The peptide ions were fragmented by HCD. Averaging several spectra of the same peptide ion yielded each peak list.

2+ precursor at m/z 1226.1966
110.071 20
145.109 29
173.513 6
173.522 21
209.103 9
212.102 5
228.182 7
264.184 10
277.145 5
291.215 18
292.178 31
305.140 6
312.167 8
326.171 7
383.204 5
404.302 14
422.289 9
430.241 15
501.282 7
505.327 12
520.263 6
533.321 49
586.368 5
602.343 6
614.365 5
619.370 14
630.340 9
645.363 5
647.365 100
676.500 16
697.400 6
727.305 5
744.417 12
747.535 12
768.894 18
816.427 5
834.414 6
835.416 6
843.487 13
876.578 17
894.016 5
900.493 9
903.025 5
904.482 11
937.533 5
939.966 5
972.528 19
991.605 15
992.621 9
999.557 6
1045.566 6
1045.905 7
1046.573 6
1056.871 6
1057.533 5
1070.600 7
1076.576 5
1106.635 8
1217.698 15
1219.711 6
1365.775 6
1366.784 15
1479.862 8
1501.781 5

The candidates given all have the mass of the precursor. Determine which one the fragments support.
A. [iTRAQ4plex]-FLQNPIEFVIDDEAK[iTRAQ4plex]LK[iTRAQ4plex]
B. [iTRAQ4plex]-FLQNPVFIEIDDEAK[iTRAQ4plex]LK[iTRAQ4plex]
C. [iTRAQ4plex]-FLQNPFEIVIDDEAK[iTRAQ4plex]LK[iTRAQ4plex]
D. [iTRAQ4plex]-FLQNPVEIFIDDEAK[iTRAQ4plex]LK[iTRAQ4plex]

Answer: D
Matched b and y ions: 13 for A, 14 for B, 13 for C and 17 for D.

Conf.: 99%
Fragment ions:
145.109	tag ion
212.102	int NP
264.184	a1
291.215	y1
292.178	b1
326.171	int PVE
404.302	y2
505.327	a3
533.321	b3
586.368	int EAK[iTRAQ4plex]L
619.370	a4
630.340	b4-NH3
647.365	b4
676.500	y3
744.417	b5
747.535	y4
843.487	b6
876.578	y5
894.016	y13-H2O²⁺
903.025	y13²⁺
972.528	b7
991.605	y6
992.621	y6 iso1
1106.635	y7
1219.711	y8
1366.784	y9
1479.862	y10